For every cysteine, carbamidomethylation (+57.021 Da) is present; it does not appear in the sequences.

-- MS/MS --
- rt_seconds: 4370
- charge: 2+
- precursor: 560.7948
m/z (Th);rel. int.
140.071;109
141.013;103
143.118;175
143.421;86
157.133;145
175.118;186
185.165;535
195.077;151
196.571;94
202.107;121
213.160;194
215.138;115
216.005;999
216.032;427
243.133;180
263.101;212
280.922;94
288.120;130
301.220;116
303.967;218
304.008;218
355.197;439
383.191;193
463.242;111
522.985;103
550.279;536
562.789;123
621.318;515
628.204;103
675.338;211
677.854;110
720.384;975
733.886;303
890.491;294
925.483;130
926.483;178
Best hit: ETGIVAPFMR - 99%
Share of listed intensity explained: 32% | Protein: Synaptophysin (sypa, B0S5B9) | Neutral mass: 1119.575 Da
Ion assignments: 175.118 (y1) | 288.120 (b3) | 383.191 (b4-H2O) | 550.279 (y4) | 621.318 (y5) | 720.384 (y6) | 890.491 (y8)

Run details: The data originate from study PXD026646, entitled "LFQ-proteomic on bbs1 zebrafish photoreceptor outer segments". organism=Danio rerio. Experimental condition: material: photoreceptor outer segments (retina); genotype: bbs1 knockout; time: adult, 5 months; extract: sucrose gradient enriched outer segments. For digestion, trypsin was used. Spectra were acquired by HCD fragmentation; the instrument was Q Exactive HF.